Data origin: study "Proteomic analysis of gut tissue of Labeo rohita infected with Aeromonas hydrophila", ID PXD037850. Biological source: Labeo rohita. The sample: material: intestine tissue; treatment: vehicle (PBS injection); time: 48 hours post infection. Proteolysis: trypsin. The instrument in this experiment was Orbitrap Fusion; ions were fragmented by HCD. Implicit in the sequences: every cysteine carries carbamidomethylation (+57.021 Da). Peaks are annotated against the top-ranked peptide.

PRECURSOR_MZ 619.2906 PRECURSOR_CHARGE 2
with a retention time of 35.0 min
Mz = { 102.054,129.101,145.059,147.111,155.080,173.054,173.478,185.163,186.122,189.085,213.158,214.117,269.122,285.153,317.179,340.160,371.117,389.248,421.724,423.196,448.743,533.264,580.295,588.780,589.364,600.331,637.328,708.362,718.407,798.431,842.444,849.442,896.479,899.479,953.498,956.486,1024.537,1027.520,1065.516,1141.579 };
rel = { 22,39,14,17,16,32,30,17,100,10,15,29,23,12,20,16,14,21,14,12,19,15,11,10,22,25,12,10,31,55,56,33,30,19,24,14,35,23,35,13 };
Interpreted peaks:
| m/z | ion |
|---|---|
| 102.054 | immonium E |
| 129.101 | y1-H2O |
| 145.059 | a1 |
| 147.111 | y1 |
| 173.054 | b1 |
| 214.117 | internal VGG |
| 371.117 | b3-H2O |
| 389.248 | y4 |
| 533.264 | y10++ |
| 589.364 | y6 |
| 718.407 | y7 |
| 849.442 | y8 |
| 1065.516 | y10 |
Candidate sequences:
1) (+43.01)-ESEMETVGGKK (0.85)
Mods: carbamylation on the N-terminus
Molecular formula: C49H84N14O21S
Calculated monoisotopic mass: 1236.5656 Da
Precursor error: +0.8 ppm
Matched intensity: 34%
Bond coverage: 6 of 10
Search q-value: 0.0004
Organism: Labeo rohita
Neutral mass: 1236.567 Da
Stretches of unproven order: S2-E3, T6-V7, G8-K10